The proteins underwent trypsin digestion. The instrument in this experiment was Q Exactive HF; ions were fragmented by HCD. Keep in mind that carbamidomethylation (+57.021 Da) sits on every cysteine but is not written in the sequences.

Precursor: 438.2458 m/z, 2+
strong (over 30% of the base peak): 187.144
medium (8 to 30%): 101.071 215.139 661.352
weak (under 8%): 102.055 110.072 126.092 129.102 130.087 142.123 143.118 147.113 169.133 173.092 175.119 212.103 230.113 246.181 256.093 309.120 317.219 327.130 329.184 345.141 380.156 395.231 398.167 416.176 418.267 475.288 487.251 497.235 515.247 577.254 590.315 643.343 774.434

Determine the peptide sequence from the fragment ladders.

Taking the precursor at m/z 438.2458 with its charge of 2+, we get a neutral mass of 874.477 Da.

y ladder, read from the C-terminal end, beginning with water plus a proton (19.018):
y1 147.113: +128.095 = K
y2 246.181: +99.068 = V
y3 317.219: +71.038 = A
y4 418.267: +101.048 = T
y5 475.288: +57.021 = G
y6 590.315: +115.027 = D
y7 661.352: +71.037 = A
y8 774.434: +113.082 = L/I
Spacing between the final y ion and MH+: 101.05 = T

Peptide: TIADGTAVK | calculated mass: 874.476 Da. Caveat: nothing in these steps tells L from I.

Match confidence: confident, 99%
Fragment assignments: 129.102 (y1-H2O+), 130.087 (y1-NH3+), 147.113 (y1+), 173.092 (int TA), 187.144 (a2+), 212.103 (int GTA-H2O), 215.139 (b2+), 230.113 (int GTA), 246.181 (y2+), 317.219 (y3+), 329.184 (int GTAV), 345.141 (int ADGT), 418.267 (y4+), 475.288 (y5+), 590.315 (y6+), 643.343 (y7-H2O+), 661.352 (y7+), 774.434 (y8+)